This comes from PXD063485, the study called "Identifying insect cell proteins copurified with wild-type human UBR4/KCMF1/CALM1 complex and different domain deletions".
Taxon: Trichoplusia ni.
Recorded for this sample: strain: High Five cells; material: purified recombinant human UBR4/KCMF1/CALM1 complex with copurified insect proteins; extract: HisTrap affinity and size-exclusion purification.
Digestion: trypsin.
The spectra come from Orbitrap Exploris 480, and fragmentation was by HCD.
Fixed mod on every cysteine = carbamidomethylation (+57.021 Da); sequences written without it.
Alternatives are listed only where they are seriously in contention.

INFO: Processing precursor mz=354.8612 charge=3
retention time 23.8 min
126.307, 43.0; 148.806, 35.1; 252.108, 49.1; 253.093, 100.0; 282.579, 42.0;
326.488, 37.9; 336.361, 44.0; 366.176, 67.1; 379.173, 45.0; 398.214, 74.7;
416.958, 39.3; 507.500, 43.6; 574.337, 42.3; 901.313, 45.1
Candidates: {"DHLVSIHNK": "very likely, 90%"}
Chemical formula: C46H75N15O14
Calculated mass: 1061.5618 Da
Share of listed intensity explained: 34%
Bonds covered: 3 of 8
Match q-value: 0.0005
Stretches of unproven order: D1-H2, V4-I6, H7-K9
Annotated peaks:
ion	m/z
y3	398.214
b2	253.093
b3	366.176